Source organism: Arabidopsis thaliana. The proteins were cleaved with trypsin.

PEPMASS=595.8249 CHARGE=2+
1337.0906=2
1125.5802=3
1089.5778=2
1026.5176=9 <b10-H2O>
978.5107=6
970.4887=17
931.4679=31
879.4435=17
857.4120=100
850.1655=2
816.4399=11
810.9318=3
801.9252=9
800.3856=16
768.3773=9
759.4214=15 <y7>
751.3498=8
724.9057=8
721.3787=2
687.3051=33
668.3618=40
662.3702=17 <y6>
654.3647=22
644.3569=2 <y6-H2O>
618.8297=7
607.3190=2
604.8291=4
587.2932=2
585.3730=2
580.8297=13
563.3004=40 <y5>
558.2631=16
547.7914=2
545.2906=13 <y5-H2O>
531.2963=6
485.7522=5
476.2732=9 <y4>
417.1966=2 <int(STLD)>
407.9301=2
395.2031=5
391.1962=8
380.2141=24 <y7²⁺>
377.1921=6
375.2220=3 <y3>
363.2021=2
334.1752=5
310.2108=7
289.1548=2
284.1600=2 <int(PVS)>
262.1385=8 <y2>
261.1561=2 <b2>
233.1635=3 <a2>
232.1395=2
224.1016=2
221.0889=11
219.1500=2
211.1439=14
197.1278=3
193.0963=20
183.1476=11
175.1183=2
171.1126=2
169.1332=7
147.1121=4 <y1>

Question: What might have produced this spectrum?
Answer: FINGPVSTLDK
Confidence: 0.99

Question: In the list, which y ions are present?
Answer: y1, y2, y3, y4, y5, y6 and y7.

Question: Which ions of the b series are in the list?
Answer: b2.

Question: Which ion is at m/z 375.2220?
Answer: At m/z 375.2220: y3, corresponding to the last 3 residues (LDK), charge 1+.

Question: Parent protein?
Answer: Probable alpha,alpha-trehalose-phosphate synthase [UDP-forming] 11 (TPS11, Q9ZV48), residues 406 to 416; the same sequence is also encoded elsewhere (other genes: 3).